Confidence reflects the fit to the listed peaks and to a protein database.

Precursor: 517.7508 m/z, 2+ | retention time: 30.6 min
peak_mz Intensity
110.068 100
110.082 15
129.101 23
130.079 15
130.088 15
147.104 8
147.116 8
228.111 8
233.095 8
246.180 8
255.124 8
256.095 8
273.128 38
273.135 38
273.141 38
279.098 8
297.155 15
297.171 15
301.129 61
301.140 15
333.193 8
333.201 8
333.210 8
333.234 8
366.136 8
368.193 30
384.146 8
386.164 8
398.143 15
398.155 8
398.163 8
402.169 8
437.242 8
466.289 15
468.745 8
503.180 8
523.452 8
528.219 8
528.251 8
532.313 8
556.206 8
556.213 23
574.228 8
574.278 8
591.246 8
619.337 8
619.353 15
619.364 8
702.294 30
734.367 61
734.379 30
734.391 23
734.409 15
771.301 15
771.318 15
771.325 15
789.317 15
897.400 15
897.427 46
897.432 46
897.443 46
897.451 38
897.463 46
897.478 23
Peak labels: y2+ 246.180; y3+ 333.210; y5+ 532.313; y6+ 619.337; y7+ 734.367; y8+ 897.432; b2+ 301.129; b4+ 503.180; b5+ 574.228; b6+ 702.294; b7+ 789.317; y1-H2O+ 129.101; y1-NH3+ 130.088; b3-H2O+ 398.143; b5-H2O+ 556.213; b7-H2O+ 771.301; b7-H2O++ 386.164; a2+ 273.135
Suggested sequence: HYDSAQSVK (0.99)
Mods: none; Chemical formula: C44H67N13O16; Theoretical neutral mass: 1033.4829 Da; Precursor mass error: +4.0 ppm; Matched intensity: 33%; Precursor neutral mass: 1033.487 Da

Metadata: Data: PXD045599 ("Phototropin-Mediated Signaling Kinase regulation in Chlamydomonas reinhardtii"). The sample was obtained from Chlamydomonas reinhardtii. Phosphoproteomics of Chlamydomonas reinhardtii wild type and phototropin mutant cells to find kinases in the phototropin signaling pathway. Cells were dark acclimated and then exposed to blue light. The protease here was trypsin. The data come from TripleTOF 5600.